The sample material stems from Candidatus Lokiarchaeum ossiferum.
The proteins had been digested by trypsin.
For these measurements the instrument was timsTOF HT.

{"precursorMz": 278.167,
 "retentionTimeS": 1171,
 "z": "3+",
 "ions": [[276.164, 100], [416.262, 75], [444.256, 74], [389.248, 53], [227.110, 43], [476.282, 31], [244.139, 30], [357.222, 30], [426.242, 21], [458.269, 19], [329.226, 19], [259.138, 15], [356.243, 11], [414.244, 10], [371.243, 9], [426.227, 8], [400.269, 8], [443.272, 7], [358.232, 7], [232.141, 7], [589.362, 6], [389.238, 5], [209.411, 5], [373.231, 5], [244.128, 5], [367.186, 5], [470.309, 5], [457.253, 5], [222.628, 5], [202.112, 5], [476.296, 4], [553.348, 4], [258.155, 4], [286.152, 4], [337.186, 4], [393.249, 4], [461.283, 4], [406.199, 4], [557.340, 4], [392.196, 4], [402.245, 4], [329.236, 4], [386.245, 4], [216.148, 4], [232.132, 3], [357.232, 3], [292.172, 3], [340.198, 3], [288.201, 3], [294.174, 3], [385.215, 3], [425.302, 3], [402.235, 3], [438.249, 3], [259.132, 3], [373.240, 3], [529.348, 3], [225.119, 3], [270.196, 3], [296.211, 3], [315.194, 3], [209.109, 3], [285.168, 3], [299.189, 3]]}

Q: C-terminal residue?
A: Arginine, R.

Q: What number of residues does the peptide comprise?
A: The peptide is 7 residues long.

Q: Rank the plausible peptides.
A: SRISITR, high

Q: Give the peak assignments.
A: 216.148 [a2] | 222.628 [b4++] | 227.110 [b2-NH3] | 244.139 [b2] | 258.155 [y2-H2O] | 259.138 [y2-NH3] | 276.164 [y2] | 329.226 [a3] | 340.198 [b3-NH3] | 357.222 [b3] | 371.243 [y3-H2O] | 373.240 [y6++] | 389.248 [y3] | 426.242 [b4-H2O] | 444.256 [b4] | 458.269 [y4-H2O] | 476.282 [y4] | 557.340 [b5] | 589.362 [y5]